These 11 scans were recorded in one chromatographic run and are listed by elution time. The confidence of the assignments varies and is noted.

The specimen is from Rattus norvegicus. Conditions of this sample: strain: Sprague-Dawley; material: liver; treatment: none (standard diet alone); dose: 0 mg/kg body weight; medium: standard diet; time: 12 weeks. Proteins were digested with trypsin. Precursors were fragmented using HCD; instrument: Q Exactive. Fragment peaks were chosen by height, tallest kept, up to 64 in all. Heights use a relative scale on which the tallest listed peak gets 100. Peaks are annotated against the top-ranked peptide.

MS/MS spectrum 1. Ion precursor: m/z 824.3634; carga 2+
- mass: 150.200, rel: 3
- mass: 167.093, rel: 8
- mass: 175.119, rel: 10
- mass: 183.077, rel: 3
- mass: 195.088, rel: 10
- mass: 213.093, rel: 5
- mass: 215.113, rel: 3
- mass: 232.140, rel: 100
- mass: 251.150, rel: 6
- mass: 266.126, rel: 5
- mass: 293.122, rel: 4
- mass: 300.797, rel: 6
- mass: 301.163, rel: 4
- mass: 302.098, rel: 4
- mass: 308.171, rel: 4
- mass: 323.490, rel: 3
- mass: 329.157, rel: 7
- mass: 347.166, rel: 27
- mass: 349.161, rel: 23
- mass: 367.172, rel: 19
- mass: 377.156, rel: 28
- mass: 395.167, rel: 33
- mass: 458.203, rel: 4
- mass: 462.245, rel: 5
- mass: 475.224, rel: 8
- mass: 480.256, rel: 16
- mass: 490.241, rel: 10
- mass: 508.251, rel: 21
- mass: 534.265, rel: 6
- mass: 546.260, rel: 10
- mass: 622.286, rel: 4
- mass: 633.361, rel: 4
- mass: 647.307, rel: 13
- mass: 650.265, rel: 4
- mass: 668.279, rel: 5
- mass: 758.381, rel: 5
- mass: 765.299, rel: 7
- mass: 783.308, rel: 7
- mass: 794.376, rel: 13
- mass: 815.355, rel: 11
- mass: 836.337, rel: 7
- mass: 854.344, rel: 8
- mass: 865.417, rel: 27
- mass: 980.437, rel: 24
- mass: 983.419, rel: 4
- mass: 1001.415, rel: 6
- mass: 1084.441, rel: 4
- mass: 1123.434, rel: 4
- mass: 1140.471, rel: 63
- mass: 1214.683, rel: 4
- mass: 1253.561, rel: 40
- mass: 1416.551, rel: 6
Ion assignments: y_2 232.14 | y_10 1140.47 | y_11 1253.56 | b_4 395.17 | b_4-H2O 377.16 | y_3 347.17 | y_8 865.42 | y_9 980.44 | b_5 508.25 | a_4 367.17 | a_5 480.26 | y_6 647.31 | y_7 794.38 | p-H2O 2+ 815.36 | y_5 546.26 | y_1 175.12 | GH internal 195.09 | b_5-H2O 490.24 | b_8 854.34 | GH-CO internal 167.09 | y_4 475.22 | b_7-H2O 765.30 | b_8-H2O 836.34 | b_7 783.31 | y_3-H2O 329.16 | b_9 1001.42 | HL internal 251.15 | AGH internal 266.13 | b_6 668.28 | y_10-NH3 1123.43 | y_4-NH3 458.20 | b_10-H2O 1084.44 | GHL internal 308.17 | b_6-H2O 650.27 | b_2-H2O 183.08 | y_2-NH3 215.11
Likeliest peptide: EAGHLC[Carbamidomethyl]DAFTAQN[Deamidated]GR
Match confidence: high
Modified residues: carbamidomethylation on C6 and deamidation on N13
Error: +0.9 ppm
Order not fixed by the main ion series: E1-H4

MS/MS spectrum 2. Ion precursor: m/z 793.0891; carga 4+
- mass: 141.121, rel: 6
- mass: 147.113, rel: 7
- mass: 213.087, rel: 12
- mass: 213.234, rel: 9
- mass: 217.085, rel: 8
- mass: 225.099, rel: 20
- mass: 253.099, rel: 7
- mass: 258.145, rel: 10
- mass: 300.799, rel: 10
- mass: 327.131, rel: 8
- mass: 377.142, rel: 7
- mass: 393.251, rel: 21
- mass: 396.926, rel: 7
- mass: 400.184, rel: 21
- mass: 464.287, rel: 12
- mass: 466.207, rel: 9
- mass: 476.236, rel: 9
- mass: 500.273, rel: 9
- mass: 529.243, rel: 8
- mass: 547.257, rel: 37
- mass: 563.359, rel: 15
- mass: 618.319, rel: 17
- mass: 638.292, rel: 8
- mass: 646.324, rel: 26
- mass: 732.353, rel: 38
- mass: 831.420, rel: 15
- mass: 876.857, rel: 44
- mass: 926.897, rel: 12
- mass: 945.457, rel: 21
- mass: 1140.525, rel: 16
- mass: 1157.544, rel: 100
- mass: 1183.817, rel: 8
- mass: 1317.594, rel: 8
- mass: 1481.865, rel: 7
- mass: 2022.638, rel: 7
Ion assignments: y_11 1157.54 | b_15 2+ 876.86 | y_7 732.35 | y_9 945.46 | b_2 225.10 | y_6 618.32 | y_11-NH3 1140.53 | y_8 831.42 | PD internal 213.09 | y_2-H2O 258.15 | y_4 476.24 | PDN internal 327.13 | y_12 1317.59 | b_6 638.29 | y_1 147.11
Likeliest peptide: HSLEGNPRDEEEDEDVC[Carbamidomethyl]PDNVNAAAEEK with an M+1 precursor
Match confidence: fairly high
Modified residues: carbamidomethylation on C17
Order not fixed by the main ion series: H1-S2, L3-N6, P7-D15, P18-D19, A25-E27

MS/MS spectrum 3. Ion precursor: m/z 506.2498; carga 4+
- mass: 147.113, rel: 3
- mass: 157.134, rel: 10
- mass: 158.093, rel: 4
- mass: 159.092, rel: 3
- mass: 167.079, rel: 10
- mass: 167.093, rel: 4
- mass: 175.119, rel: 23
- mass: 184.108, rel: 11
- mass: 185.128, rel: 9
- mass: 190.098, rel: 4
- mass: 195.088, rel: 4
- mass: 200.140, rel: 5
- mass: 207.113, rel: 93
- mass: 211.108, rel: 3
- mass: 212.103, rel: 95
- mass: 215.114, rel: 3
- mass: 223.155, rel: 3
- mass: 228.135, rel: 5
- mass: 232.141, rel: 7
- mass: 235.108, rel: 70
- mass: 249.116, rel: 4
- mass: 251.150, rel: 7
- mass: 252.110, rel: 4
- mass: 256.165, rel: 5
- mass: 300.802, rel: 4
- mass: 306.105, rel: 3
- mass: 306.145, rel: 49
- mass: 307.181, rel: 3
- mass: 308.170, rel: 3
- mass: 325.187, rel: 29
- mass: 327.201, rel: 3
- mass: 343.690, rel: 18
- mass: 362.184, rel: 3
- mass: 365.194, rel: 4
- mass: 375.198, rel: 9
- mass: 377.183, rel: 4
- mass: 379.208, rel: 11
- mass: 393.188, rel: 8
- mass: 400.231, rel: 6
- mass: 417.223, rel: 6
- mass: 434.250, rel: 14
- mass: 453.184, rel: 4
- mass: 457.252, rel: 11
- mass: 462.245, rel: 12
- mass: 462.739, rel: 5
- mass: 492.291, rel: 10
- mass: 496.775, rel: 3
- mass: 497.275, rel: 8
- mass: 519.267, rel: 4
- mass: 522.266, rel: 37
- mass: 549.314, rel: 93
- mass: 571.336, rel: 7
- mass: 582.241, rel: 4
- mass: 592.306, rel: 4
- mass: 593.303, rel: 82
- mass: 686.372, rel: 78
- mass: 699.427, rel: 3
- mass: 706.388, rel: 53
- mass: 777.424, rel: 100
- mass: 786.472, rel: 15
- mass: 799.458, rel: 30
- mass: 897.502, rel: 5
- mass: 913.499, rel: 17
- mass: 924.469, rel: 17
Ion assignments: y_1 175.12 | y_3-NH3 457.25 | y_4 571.34 | a_1 167.09 | b_5 582.24 | y_1-NH3 158.09 | b_2 252.11 | y_9 2+ 592.31 | b_1 195.09 | y_5 699.43 | imm W 159.09
Likeliest peptide: [Carbamidomethyl]-HGSWGSGLDMHTKPWIR
Match confidence: very low
Other contenders: H[Carbamidomethyl]GSWGSGLDMHTKPWIR (very low)

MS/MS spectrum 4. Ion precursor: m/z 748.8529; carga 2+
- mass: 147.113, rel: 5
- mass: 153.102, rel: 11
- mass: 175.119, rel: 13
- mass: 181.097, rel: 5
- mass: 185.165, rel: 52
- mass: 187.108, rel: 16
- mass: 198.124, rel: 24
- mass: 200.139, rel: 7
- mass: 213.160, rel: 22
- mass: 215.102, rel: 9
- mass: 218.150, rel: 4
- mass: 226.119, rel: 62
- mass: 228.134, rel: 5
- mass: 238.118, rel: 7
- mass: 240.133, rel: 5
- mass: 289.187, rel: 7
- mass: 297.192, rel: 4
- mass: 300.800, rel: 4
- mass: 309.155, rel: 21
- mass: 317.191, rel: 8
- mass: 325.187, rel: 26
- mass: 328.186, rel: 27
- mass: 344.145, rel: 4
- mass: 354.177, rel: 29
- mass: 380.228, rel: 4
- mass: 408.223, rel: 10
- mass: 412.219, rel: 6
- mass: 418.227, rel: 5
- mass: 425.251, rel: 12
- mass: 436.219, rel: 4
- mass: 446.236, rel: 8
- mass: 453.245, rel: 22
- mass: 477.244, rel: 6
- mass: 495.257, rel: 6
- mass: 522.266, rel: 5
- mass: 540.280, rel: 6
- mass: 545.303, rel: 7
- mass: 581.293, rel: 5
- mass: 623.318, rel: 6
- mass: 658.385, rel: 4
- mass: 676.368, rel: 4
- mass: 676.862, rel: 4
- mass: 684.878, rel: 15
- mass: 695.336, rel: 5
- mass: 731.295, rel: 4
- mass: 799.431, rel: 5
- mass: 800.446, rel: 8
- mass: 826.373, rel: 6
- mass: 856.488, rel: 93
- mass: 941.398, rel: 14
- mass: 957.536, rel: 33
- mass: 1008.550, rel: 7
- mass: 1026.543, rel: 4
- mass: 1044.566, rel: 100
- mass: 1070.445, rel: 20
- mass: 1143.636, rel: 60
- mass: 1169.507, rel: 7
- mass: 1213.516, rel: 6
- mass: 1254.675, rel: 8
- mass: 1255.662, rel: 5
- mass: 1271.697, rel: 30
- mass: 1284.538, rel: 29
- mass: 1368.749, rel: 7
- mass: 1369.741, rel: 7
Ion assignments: a_2 185.17 | y_11 1284.54 | b_3 328.19 | b_2 213.16 | y_9 1070.45 | y_8 941.40 | y_10 1169.51 | y_2-H2O 200.14 | y_3 289.19 | y_7 826.37 | y_5 581.29 | y_4 418.23 | y_6 695.34 | y_1 147.11 | y_2 218.15 | DVE internal 344.15
Likeliest peptide: LVDVEDMNYQ[Deamidated]AAK
Match confidence: high
Modified residues: deamidation on Q10
Error: +3.2 ppm
Order not fixed by the main ion series: L1-V2

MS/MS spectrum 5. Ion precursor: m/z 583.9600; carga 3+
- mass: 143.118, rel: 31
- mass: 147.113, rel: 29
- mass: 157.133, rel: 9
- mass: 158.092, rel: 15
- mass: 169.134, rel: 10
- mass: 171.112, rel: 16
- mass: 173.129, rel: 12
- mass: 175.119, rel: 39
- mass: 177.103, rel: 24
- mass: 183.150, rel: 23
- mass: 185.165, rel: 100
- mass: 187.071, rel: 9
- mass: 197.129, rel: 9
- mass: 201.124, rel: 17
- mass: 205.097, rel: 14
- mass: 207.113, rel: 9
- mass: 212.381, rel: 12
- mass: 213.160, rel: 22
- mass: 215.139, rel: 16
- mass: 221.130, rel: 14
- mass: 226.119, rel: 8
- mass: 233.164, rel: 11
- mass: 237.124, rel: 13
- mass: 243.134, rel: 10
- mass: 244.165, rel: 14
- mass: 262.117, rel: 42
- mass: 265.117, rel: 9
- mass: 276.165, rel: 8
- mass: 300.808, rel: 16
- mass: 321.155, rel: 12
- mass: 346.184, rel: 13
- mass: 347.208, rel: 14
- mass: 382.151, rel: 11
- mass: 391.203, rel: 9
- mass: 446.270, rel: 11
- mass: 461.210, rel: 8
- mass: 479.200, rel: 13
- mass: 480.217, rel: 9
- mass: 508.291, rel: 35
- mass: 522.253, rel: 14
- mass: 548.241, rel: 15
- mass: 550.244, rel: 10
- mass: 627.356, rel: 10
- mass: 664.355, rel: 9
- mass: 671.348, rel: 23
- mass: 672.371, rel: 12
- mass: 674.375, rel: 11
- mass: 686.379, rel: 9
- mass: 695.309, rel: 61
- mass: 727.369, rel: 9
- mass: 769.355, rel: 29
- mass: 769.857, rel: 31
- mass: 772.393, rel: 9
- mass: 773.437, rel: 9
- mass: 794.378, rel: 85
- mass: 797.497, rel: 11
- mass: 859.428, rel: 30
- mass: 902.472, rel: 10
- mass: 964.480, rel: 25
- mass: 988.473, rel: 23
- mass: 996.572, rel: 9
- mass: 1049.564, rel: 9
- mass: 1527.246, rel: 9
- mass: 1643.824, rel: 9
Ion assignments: a_2 185.17 | y_1 175.12 | y_4 508.29 | y_13 2+ 13C 769.86 | y_7 859.43 | y_13 2+ 769.36 | y_8 988.47 | y_5 671.35 | b_2 213.16 | y_1-NH3 158.09 | b_6 2+ 346.18 | y_2-NH3 321.16 | FD[Dehydrated]H internal 382.15 | PFD[Dehydrated]HA internal 550.24 | y_6 772.39
Likeliest peptide: LVPFD[Dehydrated]HAESTYGLYR
Match confidence: fairly high
Modified residues: dehydration on D5
Error: +3.4 ppm
Order not fixed by the main ion series: L1-V2, P3-H6, G12-Y14

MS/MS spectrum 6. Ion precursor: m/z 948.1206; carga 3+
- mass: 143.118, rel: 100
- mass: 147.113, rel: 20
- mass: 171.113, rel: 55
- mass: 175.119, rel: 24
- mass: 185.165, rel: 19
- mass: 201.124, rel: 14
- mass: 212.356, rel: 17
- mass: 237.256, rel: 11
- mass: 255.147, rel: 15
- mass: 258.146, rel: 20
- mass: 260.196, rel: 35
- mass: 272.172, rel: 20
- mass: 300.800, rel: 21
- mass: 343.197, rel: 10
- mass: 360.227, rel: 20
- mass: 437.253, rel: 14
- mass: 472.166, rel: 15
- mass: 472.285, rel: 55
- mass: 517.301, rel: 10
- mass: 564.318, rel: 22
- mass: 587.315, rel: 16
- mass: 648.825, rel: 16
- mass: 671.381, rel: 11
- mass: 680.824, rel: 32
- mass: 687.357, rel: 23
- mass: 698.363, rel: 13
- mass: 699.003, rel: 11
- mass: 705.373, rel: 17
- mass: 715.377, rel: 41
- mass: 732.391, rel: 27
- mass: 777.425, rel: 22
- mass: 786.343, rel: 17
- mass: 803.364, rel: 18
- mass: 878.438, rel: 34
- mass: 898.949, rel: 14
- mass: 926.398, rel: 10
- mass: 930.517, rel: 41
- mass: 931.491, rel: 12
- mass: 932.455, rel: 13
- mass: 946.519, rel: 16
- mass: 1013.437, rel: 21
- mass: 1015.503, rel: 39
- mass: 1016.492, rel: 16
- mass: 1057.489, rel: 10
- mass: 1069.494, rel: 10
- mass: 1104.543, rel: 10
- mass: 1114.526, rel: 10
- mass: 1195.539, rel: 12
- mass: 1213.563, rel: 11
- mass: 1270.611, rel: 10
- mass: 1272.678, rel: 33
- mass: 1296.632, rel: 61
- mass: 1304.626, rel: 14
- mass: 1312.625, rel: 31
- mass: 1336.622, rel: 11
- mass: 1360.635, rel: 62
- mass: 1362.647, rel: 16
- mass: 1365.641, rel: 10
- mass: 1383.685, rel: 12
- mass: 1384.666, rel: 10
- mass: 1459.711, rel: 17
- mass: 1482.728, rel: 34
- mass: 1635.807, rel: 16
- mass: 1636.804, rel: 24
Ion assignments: a_2 143.12 | y_11 1360.64 | y_11-CH4SO 1296.63 | b_2 171.11 | y_4 472.29 | y_6 715.38 | y_8 1015.50 | y_7 878.44 | b_14 1482.73 | y_11 2+ 680.82 | y_1 175.12 | b_3 258.15 | y_2 272.17 | y_12 1459.71 | y_5 587.32 | y_11-CH4SO 2+ 648.83 | y_2-NH3 255.15 | SI internal 201.12 | y_23-CH4SO 2+ 1304.63 | HSIV internal 437.25 | y_15 2+ 898.95 | y_23 2+ 1336.62 | b_13-H2O 1365.64
Likeliest peptide: AVSGPDDYLQHSIVPTM[Oxidation]HYQDSLPR
Match confidence: fairly high
Modified residues: oxidation on M17
Error: +0.3 ppm
Order not fixed by the main ion series: A1-V2, G4-Q10, H11-I13, P15-M17, S22-L23

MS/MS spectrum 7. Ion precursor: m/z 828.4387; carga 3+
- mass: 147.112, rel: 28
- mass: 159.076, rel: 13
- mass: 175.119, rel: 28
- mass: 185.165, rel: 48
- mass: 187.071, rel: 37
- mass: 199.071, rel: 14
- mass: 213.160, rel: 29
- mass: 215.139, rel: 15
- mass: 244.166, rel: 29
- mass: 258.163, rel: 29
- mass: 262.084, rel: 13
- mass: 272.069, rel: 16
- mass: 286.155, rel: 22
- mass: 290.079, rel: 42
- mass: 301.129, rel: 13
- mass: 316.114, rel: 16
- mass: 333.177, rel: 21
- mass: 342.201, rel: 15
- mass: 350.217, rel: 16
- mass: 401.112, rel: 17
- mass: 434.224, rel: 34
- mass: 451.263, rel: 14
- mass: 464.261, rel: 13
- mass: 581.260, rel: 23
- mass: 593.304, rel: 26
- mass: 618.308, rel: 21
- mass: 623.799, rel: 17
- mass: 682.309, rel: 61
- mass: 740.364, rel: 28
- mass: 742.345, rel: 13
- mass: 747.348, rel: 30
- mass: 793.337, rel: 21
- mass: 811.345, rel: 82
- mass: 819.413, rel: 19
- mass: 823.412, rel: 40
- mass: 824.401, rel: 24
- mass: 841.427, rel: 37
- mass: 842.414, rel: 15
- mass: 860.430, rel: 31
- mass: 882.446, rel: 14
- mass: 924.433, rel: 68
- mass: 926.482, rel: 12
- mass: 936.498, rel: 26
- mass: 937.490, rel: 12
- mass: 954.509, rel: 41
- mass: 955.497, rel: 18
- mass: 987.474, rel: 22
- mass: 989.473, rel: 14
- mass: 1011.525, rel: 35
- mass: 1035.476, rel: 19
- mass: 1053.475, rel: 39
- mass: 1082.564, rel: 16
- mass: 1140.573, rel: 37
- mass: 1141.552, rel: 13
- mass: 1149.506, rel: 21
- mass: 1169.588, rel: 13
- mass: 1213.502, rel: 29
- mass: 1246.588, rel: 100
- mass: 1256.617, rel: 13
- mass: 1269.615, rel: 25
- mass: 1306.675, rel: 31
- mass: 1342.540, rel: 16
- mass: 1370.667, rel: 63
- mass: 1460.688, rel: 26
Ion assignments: y_11 1246.59 | a_2 185.17 | b_2 213.16 | y_1 147.11 | y_13 1460.69 | y_7 819.41 | y_11 2+ 623.80
Likeliest peptide: LVGQGATAVLLDVPNSEGETEAK[Carbamidomethyl]K
Match confidence: very low

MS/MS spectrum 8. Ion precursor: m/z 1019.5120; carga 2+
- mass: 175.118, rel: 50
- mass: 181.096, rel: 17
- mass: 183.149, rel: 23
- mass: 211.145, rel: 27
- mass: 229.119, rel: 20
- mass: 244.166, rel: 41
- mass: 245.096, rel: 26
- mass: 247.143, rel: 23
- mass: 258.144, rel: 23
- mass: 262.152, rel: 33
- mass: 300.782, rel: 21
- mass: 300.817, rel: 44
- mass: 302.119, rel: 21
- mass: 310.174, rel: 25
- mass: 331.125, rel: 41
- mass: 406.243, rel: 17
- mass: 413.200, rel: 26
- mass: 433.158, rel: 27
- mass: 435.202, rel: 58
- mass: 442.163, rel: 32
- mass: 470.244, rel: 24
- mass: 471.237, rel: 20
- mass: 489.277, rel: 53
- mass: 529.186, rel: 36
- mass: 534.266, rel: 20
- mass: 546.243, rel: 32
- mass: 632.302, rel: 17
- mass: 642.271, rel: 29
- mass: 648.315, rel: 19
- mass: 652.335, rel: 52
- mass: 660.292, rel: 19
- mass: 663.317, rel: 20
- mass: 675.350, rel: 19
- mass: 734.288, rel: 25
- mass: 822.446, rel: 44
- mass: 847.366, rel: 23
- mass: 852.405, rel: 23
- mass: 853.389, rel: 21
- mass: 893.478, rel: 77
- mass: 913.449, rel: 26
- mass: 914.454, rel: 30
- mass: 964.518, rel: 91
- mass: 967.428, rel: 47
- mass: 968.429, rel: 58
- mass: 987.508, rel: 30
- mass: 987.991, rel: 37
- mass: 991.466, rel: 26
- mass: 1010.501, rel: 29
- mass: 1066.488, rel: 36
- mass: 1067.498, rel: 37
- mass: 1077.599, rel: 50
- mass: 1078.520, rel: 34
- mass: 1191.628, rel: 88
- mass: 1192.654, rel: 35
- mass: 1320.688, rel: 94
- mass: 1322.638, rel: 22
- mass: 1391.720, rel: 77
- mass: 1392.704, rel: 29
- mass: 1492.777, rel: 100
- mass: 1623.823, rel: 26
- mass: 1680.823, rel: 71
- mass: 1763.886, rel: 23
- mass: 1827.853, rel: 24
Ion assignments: y_13 1492.78 | y_11 1320.69 | y_8 964.52 | y_10 1191.63 | y_7 893.48 | y_12 1391.72 | y_15 1680.82 | y_4 489.28 | y_5 652.34 | y_9 1077.60 | y_1 175.12 | y_6 822.45 | y_2 262.15 | b_5 546.24 | y_16 2+ 914.45 | p-CH4SO 2+ 987.51 | p-H2O 2+ 1010.50 | b_2 211.15 | PM[Oxidation]GM internal 433.16 | y_14 1623.82 | PM[Oxidation] internal 245.10 | y_16 1827.85 | b_8 847.37 | a_2 183.15
Likeliest peptide: LPM[Oxidation]GMTAENLAAK[Acetyl]YNISR
Match confidence: fairly high
Other contenders: LPMGM[Oxidation]TAENLAAK[Acetyl]YNISR (very low)
Modified residues: oxidation on M3 and acetylation on K13
Error: +3.5 ppm
Order not fixed by the main ion series: L1-P2, N15-I16

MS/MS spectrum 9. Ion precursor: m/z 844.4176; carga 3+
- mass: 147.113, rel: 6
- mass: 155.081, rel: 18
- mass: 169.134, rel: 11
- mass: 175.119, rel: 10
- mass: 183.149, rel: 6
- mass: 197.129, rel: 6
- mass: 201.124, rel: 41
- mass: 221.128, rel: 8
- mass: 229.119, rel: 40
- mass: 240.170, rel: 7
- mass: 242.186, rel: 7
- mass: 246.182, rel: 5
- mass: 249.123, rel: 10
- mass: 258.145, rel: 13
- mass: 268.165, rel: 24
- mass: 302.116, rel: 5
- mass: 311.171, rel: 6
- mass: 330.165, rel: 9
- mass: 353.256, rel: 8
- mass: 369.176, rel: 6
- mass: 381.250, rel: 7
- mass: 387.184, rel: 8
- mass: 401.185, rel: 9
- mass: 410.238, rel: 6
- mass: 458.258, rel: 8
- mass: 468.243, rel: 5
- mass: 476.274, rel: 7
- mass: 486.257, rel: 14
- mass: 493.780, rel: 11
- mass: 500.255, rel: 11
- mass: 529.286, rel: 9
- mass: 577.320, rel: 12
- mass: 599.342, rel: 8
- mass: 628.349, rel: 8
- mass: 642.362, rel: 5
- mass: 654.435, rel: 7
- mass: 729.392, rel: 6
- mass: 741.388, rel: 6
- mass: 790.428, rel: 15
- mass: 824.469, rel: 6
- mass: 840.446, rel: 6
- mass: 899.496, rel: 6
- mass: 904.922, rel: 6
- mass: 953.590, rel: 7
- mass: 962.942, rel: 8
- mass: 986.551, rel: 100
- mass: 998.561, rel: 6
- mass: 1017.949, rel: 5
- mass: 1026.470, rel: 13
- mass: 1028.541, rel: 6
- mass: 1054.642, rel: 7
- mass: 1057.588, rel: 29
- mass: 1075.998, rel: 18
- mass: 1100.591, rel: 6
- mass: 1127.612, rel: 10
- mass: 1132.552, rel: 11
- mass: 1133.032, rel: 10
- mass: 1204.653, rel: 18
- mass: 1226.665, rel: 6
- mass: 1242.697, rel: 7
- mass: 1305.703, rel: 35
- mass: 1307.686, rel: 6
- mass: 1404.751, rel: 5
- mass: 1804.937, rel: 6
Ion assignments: b_3 268.17 | b_2 155.08 | y_17 2+ 1076.00 | y_16 2+ 1026.47 | y_18 2+ 1132.55 | y_1 175.12 | a_4 353.26 | b_4 381.25 | a_3 240.17 | y_14 2+ 904.92 | y_16-NH3 2+ 1017.95
Likeliest peptide: GPLLVQDVVFTDEMAH[Carbamidomethyl]FDRER
Match confidence: very low
Other contenders: GPLLVQDVVFTDEMAHFDRE[Carbamidomethyl]R (very low)

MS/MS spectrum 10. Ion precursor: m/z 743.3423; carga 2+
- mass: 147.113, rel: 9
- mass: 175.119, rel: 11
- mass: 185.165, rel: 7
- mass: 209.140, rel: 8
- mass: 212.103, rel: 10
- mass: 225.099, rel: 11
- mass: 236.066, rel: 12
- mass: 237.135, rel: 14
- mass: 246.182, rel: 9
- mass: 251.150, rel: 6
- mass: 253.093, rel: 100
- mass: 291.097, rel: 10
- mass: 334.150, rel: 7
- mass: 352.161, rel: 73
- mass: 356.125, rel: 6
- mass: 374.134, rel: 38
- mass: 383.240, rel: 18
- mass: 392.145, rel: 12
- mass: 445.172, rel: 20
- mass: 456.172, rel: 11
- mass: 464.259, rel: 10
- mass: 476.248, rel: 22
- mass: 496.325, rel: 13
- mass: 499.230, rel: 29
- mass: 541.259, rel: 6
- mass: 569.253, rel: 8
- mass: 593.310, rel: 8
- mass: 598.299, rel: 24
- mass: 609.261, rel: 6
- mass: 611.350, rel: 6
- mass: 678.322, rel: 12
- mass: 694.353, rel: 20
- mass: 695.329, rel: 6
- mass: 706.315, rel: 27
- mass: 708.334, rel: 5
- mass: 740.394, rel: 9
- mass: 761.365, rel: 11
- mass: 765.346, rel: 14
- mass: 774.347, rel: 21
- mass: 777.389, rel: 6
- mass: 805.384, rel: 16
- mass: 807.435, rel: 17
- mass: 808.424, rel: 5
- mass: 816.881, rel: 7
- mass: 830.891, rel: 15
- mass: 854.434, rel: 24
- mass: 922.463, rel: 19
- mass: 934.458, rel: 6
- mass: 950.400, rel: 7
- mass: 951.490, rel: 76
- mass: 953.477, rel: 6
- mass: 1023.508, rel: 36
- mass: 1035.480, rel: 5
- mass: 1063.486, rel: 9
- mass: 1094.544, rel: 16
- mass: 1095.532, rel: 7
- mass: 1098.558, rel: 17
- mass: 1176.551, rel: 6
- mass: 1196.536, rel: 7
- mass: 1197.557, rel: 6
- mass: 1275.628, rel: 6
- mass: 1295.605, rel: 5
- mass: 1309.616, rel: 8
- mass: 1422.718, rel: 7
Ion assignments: b_3-H2O 374.13 | y_9 1023.51 | y_11 2+ 598.30 | y_6 694.35 | b_4-H2O 445.17 | y_8 922.46 | y_7 807.44 | y_10 1094.54 | b_3 392.15 | y_1 175.12 | y_4 464.26 | b_2 291.10 | y_5 593.31
Likeliest peptide: [Formyl]-DFTATDLTEFAAR
Match confidence: fairly high
Modified residues: formylation on the N-terminus
Error: -5.6 ppm
Order not fixed by the main ion series: D1-F2, F10-A12

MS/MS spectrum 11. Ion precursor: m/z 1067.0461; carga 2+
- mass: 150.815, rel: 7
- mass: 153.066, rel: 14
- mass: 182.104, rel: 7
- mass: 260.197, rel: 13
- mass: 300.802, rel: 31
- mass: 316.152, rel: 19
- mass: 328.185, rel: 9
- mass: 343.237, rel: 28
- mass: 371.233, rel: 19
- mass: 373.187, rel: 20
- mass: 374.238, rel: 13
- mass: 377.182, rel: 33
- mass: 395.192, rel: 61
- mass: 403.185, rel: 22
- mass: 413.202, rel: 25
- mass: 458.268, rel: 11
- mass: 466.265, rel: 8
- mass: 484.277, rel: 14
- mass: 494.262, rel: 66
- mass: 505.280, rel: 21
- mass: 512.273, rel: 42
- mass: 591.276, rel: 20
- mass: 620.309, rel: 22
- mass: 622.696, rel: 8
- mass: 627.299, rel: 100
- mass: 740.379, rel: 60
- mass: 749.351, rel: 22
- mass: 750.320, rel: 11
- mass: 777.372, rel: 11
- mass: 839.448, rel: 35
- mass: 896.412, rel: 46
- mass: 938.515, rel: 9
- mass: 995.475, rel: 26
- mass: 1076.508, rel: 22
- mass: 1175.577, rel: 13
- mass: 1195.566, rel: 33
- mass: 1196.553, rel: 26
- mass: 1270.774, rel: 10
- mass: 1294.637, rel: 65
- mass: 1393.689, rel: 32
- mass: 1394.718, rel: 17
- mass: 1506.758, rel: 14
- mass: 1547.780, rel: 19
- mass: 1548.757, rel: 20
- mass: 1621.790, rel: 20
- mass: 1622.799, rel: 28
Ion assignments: b_6 627.30 | b_5-H2O 494.26 | y_11 1294.64 | b_4-H2O 395.19 | b_7 740.38 | y_7 896.41 | b_5 512.27 | b_8 839.45 | y_10 1195.57 | y_12 1393.69 | y_14 13C 1622.80 | y_8 995.48 | b_4 413.20 | y_6 749.35 | y_5 620.31 | y_4 505.28 | y_14 1621.79 | TVD internal 316.15 | y_13 1506.76 | a_5 484.28 | y_3 374.24 | y_2 260.20 | VDL internal 328.19 | b_9 938.52
Likeliest peptide: [Glu->pyro-Glu]-ELSTVDLVVEAVFEDMNLK
Match confidence: medium